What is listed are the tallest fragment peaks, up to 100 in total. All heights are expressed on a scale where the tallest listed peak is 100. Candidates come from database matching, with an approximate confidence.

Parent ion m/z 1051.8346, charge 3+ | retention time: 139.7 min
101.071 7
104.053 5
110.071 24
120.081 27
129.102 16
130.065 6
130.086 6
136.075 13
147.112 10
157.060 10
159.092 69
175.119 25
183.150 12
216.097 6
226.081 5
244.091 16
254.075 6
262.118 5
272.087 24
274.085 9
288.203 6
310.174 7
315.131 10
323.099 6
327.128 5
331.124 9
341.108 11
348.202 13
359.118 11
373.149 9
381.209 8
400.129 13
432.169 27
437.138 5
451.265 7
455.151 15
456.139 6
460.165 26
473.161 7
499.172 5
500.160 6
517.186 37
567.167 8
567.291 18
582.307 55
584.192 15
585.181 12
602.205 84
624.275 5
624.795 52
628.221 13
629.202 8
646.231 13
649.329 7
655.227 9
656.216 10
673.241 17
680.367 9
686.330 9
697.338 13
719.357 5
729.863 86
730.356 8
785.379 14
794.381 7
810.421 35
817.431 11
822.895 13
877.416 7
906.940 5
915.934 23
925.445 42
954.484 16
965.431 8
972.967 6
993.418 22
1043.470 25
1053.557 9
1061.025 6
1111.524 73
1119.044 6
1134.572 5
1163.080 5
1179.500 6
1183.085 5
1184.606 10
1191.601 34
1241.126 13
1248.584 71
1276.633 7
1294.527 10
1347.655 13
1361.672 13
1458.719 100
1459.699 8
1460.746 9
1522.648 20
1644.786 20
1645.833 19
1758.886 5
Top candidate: [+27.9949]-QDSNEAVGGFFSQIGQLYMVHHLWAYK (90%)
PTMs: formylation on the N-terminus; Formula: C145H205N37O41S; Calculated monoisotopic mass: 3152.4814 Da; Mass error: +0.2 ppm; Share of listed intensity explained: 39%; Organism: Mus musculus
Fragment ions:
602.21 → b(5)
159.09 → immonium W
1191.60 → y(20)++
120.08 → immonium F
110.07 → immonium H
272.09 → b(2)
1645.83 → y(13)
567.29 → y(4)
673.24 → b(6)
244.09 → a(2)
129.10 → y(1)-H2O
954.48 → y(7)
455.15 → b(4)-H2O
584.19 → b(5)-H2O
1347.66 → y(10)
136.08 → immonium Y
1241.13 → y(21)++
585.18 → b(5)-NH3
341.11 → b(3)-H2O
359.12 → b(3)
817.43 → y(6)
315.13 → internal-NEA
656.22 → b(6)-NH3
157.06 → b(1)
147.11 → y(1)
1184.61 → y(9)
680.37 → y(5)
1053.56 → y(8)
331.12 → a(3)
655.23 → b(6)-H2O
1460.75 → y(11)
381.21 → y(3)
473.16 → b(4)
310.17 → y(2)
1276.63 → y(22)++
101.07 → immonium Q
456.14 → b(4)-NH3
254.08 → b(2)-H2O
130.09 → y(1)-NH3
1061.03 → y(17)++
1183.09 → y(20)-NH3++
262.12 → internal-GGF
1163.08 → y(19)++
1134.57 → y(18)++
104.05 → immonium M
1758.89 → y(14)

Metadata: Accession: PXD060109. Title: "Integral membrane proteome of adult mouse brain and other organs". The material is from Mus musculus. Sample details: genotype: wild type; material: heart; extract: integral membrane fraction (carbonate-extracted); time: adult. Digestion of the proteins employed trypsin.